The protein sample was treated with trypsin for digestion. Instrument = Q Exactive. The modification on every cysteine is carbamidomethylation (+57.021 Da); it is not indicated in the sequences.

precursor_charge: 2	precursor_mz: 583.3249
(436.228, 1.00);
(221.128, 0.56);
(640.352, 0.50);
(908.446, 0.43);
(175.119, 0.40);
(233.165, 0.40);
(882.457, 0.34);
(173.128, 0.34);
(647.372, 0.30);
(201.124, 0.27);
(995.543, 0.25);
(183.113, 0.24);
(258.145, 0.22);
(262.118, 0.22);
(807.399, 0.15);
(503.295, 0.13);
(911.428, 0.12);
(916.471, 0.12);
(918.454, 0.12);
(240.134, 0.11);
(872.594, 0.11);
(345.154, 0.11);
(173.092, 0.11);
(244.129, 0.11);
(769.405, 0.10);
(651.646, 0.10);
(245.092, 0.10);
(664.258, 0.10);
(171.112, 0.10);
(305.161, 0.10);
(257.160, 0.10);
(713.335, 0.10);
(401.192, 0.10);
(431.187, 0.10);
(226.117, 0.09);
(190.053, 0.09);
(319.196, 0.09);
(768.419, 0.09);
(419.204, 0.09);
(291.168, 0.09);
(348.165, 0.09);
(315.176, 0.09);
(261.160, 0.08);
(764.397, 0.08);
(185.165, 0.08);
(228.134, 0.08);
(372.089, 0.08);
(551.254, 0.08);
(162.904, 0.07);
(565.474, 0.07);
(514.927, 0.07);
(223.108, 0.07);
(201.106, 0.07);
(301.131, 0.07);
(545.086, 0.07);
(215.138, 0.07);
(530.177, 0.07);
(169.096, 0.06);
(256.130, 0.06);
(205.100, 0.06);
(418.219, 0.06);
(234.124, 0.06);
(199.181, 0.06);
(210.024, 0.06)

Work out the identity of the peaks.
171.112: b2
175.119: y1
503.295: y4
640.352: y5
768.419: y6
882.457: y7
995.543: y8

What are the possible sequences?
AVLNQHLNTR, very strong, 99%

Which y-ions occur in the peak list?
y1, y4, y5, y6, y7 and y8.

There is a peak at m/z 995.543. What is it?
m/z 995.543 is identified as y8, representing the last 8 residues (LNQHLNTR), charge 1+.

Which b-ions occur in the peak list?
b2.

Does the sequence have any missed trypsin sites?
No.